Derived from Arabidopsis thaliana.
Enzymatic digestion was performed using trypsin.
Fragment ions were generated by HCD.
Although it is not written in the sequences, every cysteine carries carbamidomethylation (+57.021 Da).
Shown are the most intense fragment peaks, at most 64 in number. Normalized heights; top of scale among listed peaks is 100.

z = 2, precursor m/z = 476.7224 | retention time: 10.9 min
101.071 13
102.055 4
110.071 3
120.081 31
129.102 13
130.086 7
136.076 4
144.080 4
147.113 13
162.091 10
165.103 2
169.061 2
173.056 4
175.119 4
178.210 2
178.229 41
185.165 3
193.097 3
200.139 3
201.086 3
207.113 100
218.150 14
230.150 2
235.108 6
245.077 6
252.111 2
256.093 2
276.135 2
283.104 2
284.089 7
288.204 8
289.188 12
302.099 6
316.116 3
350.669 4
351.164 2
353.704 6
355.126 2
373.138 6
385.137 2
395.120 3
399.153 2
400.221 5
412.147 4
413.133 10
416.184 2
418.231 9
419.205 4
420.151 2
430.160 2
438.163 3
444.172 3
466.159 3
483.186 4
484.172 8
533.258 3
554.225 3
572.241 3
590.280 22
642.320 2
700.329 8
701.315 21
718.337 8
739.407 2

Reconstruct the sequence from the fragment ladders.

Given a precursor m/z of 476.7224 and a charge of 2+, the neutral mass equals 951.430 Da.

The y-ion series, read from the C-terminus, with a start of 19.018 (water plus a proton):
y1 147.113: +128.095 = K
y2 218.150: +71.037 = A
y3 289.188: +71.038 = A
y4 418.231: +129.043 = E
y5 533.258: +115.027 = D
y6 590.280: +57.022 = G
y7 718.337: +128.057 = Q
Gap between the last y ion and the whole peptide (MH+): 234.10 = a gap, perhaps A + Y, or F + S, or H + P

Result: [234.10]QGDEAAK, incomplete where a mass is shown.

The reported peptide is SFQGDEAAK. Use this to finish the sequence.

- SF: calculated 234.100, observed 234.10
Whole peptide: calculated 951.430 Da, measured 951.430.

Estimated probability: 99%
Ion assignments: 101.071 immonium Q; 102.055 immonium E; 120.081 immonium F; 129.102 y1-H2O; 130.086 y1-NH3; 147.113 y1; 173.056 internal-GD; 200.139 y2-H2O; 201.086 internal-EA; 207.113 a2; 218.150 y2; 235.108 b2; 245.077 internal-DE; 276.135 internal-FQ; 284.089 internal-GDE-H2O; 289.188 y3; 302.099 internal-GDE; 316.116 internal-DEA; 350.669 y7-H2O++; 373.138 internal-GDEA; 400.221 y4-H2O; 418.231 y4; 430.160 internal-QGDE; 533.258 y5; 590.280 y6; 700.329 y7-H2O; 701.315 y7-NH3; 718.337 y7